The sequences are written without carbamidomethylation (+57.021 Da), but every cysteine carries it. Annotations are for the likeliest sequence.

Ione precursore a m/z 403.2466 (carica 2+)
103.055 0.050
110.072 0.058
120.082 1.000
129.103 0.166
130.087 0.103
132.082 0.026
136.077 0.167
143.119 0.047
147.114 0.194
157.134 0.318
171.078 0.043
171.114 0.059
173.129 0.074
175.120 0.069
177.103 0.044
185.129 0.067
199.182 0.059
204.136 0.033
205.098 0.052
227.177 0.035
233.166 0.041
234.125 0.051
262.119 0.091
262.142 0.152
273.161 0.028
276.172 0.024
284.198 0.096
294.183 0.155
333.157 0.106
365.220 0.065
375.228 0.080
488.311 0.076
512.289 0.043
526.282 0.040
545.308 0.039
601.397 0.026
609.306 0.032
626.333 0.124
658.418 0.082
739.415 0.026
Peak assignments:
| m/z | ion |
|---|---|
| 120.082 | immonium F |
| 147.114 | y1 |
| 129.103 | y1-H2O |
| 262.142 | y2 |
| 130.087 | y1-NH3 |
| 284.198 | int(GIL) |
| 658.418 | y6 |
| 375.228 | y3 |
| 488.311 | y4 |
| 171.114 | int(GI) |
| 199.182 | int(IL-CO) |
| 205.098 | b2 |
| 143.119 | int(GI-CO) |
| 177.103 | a2 |
| 227.177 | int(IL) |
| 601.397 | y5 |
Proposed peptides: {"FGILIDK": "99%"}
Modified residues: none
Elemental formula: C39H64N8O10
Monoisotopic mass: 804.4745 Da
Species: Candida albicans
Measured neutral mass: 804.479 Da
Order taken from the database: none

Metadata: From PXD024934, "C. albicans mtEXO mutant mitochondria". The sample under study is from Candida albicans. Conditions of this sample: material: isolated mitochondria; extract: FASP trypsin digest. Digestion: trypsin. Peptides were fragmented with HCD and the spectra were recorded on LTQ Orbitrap Elite.